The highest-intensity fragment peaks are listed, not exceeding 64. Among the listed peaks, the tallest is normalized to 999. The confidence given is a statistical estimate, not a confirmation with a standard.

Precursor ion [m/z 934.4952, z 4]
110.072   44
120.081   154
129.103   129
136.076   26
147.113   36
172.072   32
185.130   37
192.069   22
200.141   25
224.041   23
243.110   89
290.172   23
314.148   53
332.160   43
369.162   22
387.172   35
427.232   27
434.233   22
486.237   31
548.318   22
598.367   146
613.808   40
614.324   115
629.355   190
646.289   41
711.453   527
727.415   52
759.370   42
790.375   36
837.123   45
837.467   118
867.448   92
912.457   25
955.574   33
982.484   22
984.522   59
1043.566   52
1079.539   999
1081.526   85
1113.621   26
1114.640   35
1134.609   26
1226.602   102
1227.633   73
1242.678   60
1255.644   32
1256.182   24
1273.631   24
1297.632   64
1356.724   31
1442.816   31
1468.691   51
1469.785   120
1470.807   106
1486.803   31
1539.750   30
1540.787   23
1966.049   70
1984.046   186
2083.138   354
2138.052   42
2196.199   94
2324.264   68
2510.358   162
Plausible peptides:
1. RNITILPFSAENIKPGMTVIAGNAFPDTHPEIE[Methyl]K 80%
2. RNITILPFSAENIKPGMTVIAGNAFPDTHPE[Methyl]IEK 5%
The fragments leave the site open.
From protein: UDP-N-acetylmuramate--L-alanine ligase (murC, P40778)
Location: 46-79
Peaks accounted for, assuming the first: Imm-H = 110.072 | Imm-F = 120.081 | y1-18 = 129.103 | y1 = 147.113 | internal GN = 172.072 | internal IA = 185.130 | internal AGN = 243.110 | y2 = 290.172 | internal AGNA = 314.148 | internal PFS = 332.160 | internal PGMT = 387.172 | y7^2 = 434.233 | internal PGMTV = 486.237 | b10-18^2 = 548.318 | b5 = 598.367 | y10^2 = 613.808 | y5 = 629.355 | b6 = 711.453 | b24^3 = 837.123 | y7 = 867.448 | b8 = 955.574 | y8 = 982.484 | y9 = 1079.539 | b10 = 1113.621 | y10 = 1226.602 | b11 = 1242.678 | y11 = 1297.632 | b12 = 1356.724 | y13 = 1468.691 | b13 = 1469.785 | y14 = 1539.750 | b18-18 = 1966.049 | b18 = 1984.046 | b19 = 2083.138 | y20 = 2138.052 | b20 = 2196.199 | b22 = 2324.264

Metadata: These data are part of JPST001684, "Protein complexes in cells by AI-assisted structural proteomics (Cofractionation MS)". Sample from Bacillus subtilis subsp. subtilis str. 168. Experimental condition: strain: 168. The peptides come from proteins digested with trypsin. MS used: Q Exactive.